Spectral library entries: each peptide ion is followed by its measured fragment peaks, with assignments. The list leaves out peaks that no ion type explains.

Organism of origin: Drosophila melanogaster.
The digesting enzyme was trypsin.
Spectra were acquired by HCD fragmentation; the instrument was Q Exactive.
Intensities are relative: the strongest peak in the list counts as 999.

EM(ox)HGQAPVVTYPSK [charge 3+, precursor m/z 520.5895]
101.071 (99) [Q immonium]
102.055 (92) [a1]
110.071 (343) [H immonium]
129.102 (480) [y1-H2O]
130.086 (219) [y1-NH3]
136.076 (602) [Y immonium]
147.113 (427) [y1]
216.134 (123) [y2-H2O]
234.145 (486) [y2]
313.186 (114) [y3-H2O]
314.170 (100) [y3-NH3]
331.197 (999) [y3]
375.647 (92) [b7-NH3++]
384.159 (160) [b7++]
470.181 (95) [int(M(ox)HGQ)]
494.261 (236) [y4]
581.210 (159) [b5-H2O]
595.309 (227) [y5]
599.222 (113) [b5]
606.263 (104) [b6-CH4SO]
652.248 (187) [b6-H2O]
670.261 (306) [b6]
694.376 (366) [y6]
793.443 (92) [y7]
Estimated confidence: firm, 99%

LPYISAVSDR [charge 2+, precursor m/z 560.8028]
136.076 (999) [Y immonium]
175.119 (189) [y1]
183.149 (124) [a2]
211.144 (131) [b2]
258.144 (43) [int(SAV)]
374.208 (108) [b3]
504.262 (91) [y9++]
547.280 (79) [y5]
634.315 (408) [y6]
747.398 (305) [y7]
910.462 (286) [y8]
1007.510 (70) [y9]
Estimated confidence: firm, 99%

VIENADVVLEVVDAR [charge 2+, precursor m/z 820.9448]
102.055 (182) [E immonium]
175.119 (325) [y1]
185.165 (999) [a2]
186.087 (171) [int(NA)]
201.123 (213) [int(EV-CO)]
213.160 (560) [b2]
215.138 (97) [int(IE-CO)]
226.082 (135) [int(EN-H2O)]
229.119 (99) [int(EV)]
243.133 (175) [int(IE)]
244.093 (146) [int(EN)]
246.156 (985) [y2]
297.119 (146) [int(ENA-H2O)]
315.131 (140) [int(ENA)]
342.204 (160) [b3]
361.183 (115) [y3]
430.158 (105) [int(ENAD)]
460.254 (103) [y4]
559.321 (236) [y5]
625.279 (97) [b6-NH3]
642.312 (107) [b6]
688.366 (277) [y6]
801.446 (588) [y7]
900.514 (754) [y8]
999.583 (346) [y9]
1114.610 (507) [y10]
1185.652 (232) [y11]
1299.689 (287) [y12]
1411.707 (92) [y13-NH3]
1428.734 (291) [y13]
Estimated confidence: firm, 99%